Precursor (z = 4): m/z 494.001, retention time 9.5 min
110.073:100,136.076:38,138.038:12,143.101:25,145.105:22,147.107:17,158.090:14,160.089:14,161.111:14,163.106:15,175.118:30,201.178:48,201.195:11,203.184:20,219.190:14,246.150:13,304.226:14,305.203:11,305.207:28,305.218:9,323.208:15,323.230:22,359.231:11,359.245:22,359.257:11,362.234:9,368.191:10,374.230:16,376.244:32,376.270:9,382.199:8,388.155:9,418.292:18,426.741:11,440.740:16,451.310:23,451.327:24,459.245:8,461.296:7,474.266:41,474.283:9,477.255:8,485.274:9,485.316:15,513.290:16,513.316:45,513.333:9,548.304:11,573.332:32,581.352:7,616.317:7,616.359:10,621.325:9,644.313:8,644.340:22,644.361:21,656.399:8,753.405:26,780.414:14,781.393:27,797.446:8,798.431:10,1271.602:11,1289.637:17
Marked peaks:
* 110.07 = imm. H
* 136.08 = imm. Y
* 158.09 = y1-NH3
* 175.12 = y1
* 246.15 = y2
* 305.21 = intact tag
* 359.25 = y3
* 376.24 = b1
* 382.20 = b4-H2O++
* 440.74 = b5++
* 474.27 = y4
* 485.32 = a2
* 513.32 = b2
* 573.33 = y5
* 616.36 = a3
* 644.34 = b3
* 753.41 = a4
* 781.39 = b4
* 798.43 = y7-H2O
Top hit: (itraq8)-AHMHVYNDQVDLAR, secure, 99%
Modifications: an iTRAQ 8-plex tag on the N-terminus; Monoisotopic mass: 1971.9892 Da; Share of listed intensity explained: 46%; Backbone bonds with an ion: 10 of 13; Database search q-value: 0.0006

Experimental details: Source organism: Arachis hypogaea. Recorded for this sample: run type: fraction series; material: shell; extract: high-pH reversed-phase peptide fraction; itraq channels: mixed treatment conditions. The protein sample was treated with trypsin for digestion. Measurements were performed with TripleTOF 5600 as the instrument.